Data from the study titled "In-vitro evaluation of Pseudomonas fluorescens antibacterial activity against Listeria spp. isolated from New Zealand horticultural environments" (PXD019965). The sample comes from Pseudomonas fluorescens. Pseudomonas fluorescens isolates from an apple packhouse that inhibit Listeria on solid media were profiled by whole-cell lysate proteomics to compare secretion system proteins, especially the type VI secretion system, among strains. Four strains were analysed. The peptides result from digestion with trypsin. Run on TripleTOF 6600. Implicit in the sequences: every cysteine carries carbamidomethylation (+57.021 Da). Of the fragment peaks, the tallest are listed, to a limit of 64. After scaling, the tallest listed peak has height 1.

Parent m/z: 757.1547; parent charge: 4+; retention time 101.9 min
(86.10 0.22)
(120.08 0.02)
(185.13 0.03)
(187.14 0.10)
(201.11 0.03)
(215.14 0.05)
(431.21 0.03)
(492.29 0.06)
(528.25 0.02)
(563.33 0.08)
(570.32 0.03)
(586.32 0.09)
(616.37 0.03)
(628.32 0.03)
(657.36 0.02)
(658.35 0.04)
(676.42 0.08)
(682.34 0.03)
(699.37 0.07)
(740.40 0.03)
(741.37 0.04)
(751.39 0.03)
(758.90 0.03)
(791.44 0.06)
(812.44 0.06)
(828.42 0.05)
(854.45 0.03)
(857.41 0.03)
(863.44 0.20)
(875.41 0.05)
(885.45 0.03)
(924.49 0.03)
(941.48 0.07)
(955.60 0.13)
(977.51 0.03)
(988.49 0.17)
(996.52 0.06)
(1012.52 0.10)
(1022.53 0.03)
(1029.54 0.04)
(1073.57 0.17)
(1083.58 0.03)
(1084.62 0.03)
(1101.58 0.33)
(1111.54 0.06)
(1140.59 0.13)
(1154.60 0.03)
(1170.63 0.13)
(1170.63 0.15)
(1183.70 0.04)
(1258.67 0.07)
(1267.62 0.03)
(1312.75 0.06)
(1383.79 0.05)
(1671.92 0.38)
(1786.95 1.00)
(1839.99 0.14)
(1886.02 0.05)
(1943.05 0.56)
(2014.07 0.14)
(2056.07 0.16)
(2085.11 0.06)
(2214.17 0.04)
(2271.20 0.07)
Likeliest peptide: ALLSNAEIEAAGVDGSLRPEQLDLAAFVR
Certainty: 99%
Modified residues: none
Molecular formula: C132H217N37O44
Error: +0.6 ppm
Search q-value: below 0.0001
Source protein: Ribosomal RNA small subunit methyltransferase A (rsmA, A0A0N9W3E1)
Protein's organism: Pseudomonas fluorescens
Fragment annotation:
ion	m/z
y4	492.29
y5	563.33
y6	676.42
y7	791.44
y11	1258.67
y15	1671.92
y16	1786.95
y17	1886.02
y18	1943.05
y19	2014.07
y20	2085.11
y21	2214.17
b2	185.13
b6	570.32
b7	699.37
b8	812.44
b9	941.48
b10	1012.52
b11	1083.58
b12	1140.59
y16-NH3 2+	885.45
b7-NH3	682.34
b9-NH3	924.49
b20-H2O 2+	988.49
imm(L/I)	86.10
imm(F)	120.08